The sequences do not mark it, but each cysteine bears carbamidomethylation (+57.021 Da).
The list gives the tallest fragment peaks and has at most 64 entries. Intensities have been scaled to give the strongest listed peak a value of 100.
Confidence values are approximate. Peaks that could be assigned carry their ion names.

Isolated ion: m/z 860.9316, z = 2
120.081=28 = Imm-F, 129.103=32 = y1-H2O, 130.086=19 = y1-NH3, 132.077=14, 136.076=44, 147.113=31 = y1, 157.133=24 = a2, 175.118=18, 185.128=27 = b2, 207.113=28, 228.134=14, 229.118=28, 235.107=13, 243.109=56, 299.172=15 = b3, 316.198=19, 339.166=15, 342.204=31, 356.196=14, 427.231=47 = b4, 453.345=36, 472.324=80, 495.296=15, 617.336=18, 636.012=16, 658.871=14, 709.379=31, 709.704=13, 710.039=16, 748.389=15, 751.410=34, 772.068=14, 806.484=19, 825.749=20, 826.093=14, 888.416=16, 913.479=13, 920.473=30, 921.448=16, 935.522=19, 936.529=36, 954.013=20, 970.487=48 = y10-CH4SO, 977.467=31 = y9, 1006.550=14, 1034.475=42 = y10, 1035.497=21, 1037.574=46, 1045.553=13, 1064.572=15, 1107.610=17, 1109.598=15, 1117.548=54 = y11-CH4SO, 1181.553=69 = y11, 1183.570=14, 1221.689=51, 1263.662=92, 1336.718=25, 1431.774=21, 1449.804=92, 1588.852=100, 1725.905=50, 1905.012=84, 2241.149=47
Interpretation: ALNQLFGGPDEATLM[Oxidation]K, 90%
Modifications: oxidation on M15
Elemental formula: C75H121N19O25S
Calculated monoisotopic mass: 1719.8502 Da
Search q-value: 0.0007
Source protein: Hsp70 nucleotide exchange factor FES1 (FES1, Q59NN8)
Protein positions: 29-44
Species: Candida albicans
Neutral mass: 1719.849 Da
Residues whose order the peaks leave open: A1-L2, G8-M15

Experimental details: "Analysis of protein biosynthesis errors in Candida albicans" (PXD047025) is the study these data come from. The sample is from Candida albicans. Conditions of this sample: strain: T0; genotype: wild type; material: cells; medium: YPD; time: exponential phase (OD 1.0-1.5). Peptides were generated by digestion with trypsin. The peptides were measured on Q Exactive.